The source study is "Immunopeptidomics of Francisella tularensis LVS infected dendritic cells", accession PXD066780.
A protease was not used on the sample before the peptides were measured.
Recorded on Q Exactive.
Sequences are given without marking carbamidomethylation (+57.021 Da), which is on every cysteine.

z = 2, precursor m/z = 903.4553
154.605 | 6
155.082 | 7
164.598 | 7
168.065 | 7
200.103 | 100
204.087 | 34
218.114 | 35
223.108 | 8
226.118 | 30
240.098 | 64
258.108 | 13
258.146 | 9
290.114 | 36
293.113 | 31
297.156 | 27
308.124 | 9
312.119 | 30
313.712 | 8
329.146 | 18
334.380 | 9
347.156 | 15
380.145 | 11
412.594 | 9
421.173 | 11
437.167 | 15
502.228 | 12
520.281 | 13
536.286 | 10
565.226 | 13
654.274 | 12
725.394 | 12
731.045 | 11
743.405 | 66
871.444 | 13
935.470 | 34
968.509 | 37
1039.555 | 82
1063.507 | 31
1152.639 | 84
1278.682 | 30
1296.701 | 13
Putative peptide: KINTTNAPQAIGSYEQA
Reliability: good
Close rivals: none in contention
Modifications: none
Calculated monoisotopic mass: 1804.8955 Da
Intensity explained: 79%
Species: Francisella tularensis
Order not shown by the fragments: K1-A7, P8-Q9, G12-S13, Q16-A17
Fragment ions: 218.114 is y2; 347.156 is y3; 654.274 is y6; 1063.507 is y10; 743.405 is b7; 968.509 is b9; 1039.555 is b10; 520.281 is b10 2+; 1152.639 is b11; 1296.701 is b13; 200.103 is y2-H2O; 329.146 is y3-H2O; 725.394 is b7-H2O; 1278.682 is b13-H2O; 226.118 is internal PQ; 240.098 is internal EQ-H2O; 258.108 is internal EQ; 258.146 is internal IGS; 290.114 is internal GSY-H2O; 293.113 is internal YE; 297.156 is internal APQ; 308.124 is internal GSY; 380.145 is internal SYE; 421.173 is internal YEQ; 437.167 is internal GSYE